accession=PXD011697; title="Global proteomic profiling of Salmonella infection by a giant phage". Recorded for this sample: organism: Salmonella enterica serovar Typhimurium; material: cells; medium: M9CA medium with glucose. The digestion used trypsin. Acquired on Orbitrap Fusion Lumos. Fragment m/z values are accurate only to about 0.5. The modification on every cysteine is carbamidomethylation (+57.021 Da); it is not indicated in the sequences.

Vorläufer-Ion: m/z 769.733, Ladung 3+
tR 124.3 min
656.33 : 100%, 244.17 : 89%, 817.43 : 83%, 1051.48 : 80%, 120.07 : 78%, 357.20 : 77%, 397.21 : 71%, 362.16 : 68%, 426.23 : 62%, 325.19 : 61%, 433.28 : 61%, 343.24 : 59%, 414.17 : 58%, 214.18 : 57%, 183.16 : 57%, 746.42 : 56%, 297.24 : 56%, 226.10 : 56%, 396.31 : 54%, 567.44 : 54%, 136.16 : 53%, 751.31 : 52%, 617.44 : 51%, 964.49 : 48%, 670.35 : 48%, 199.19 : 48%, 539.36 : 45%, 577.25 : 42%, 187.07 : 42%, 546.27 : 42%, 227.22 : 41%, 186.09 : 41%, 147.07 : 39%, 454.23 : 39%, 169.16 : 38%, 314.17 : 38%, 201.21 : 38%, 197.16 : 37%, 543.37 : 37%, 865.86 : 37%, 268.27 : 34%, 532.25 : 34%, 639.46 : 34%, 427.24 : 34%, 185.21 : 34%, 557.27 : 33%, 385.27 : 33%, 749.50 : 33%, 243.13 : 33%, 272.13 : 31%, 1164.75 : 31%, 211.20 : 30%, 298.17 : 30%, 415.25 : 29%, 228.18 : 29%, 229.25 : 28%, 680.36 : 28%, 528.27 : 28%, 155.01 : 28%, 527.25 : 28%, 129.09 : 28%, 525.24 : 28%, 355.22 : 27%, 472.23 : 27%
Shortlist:
- ENVAYPLGEGLLSFAEALASQK (99%)
Chemical formula: C104H163N25O34; Monoisotopic mass: 2306.1794 Da; Backbone bonds with an ion: 15 of 21; Neutral mass: 2306.177 Da; Stretches of unproven order: E1-N2, P6-G10, S20-Q21
Ion assignments: imm F = 120.07, y1-H2O = 129.09, imm Y = 136.16, y1 = 147.07, b2-H2O = 226.10, b2 = 244.17, b3-H2O = 325.19, b3 = 343.24, y3 = 362.16, b4 = 414.17, y4 = 433.28, y5-H2O = 528.27, y5 = 546.27, b5 = 577.25, y6 = 617.44, y12²⁺ = 639.46, b6-H2O = 656.33, y7 = 746.42, y8 = 817.43, y17²⁺ = 865.86, y9 = 964.49, y10 = 1051.48, y11 = 1164.75